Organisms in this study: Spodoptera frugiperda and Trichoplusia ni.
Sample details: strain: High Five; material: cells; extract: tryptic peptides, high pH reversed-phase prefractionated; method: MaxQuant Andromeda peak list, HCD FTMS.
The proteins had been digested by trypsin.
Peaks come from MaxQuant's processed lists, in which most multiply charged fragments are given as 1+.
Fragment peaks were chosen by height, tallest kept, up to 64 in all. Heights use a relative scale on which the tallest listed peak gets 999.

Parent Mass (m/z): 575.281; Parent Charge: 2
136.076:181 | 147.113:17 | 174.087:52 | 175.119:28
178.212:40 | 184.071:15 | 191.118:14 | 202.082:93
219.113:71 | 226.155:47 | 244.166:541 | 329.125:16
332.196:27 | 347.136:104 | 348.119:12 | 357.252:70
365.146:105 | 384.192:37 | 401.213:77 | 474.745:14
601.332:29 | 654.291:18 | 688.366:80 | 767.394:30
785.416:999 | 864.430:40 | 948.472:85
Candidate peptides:
1) NSYPSSIPER | 99%
Modified residues: none; Elemental formula: C49H76N14O18; Calculated mass: 1148.5462 Da; Share of listed intensity explained: 67%; Organism: Trichoplusia ni
Annotated peaks:
136.076:181 (Imm-Y) | 147.113:17 (unknown) | 174.087:52 (a2+) | 175.119:28 (y1+)
178.212:40 (unknown) | 184.071:15 (b2-H2O+) | 191.118:14 (unknown) | 202.082:93 (b2+)
219.113:71 (unknown) | 226.155:47 (unknown) | 244.166:541 (unknown) | 329.125:16 (unknown)
332.196:27 (unknown) | 347.136:104 (b3-H2O+) | 348.119:12 (b3-NH3+) | 357.252:70 (unknown)
365.146:105 (b3+) | 384.192:37 (y3-NH3+) | 401.213:77 (y3+) | 474.745:14 (y8++)
601.332:29 (y5+) | 654.291:18 (unknown) | 688.366:80 (y6+) | 767.394:30 (unknown)
785.416:999 (y7+) | 864.430:40 (unknown) | 948.472:85 (y8+)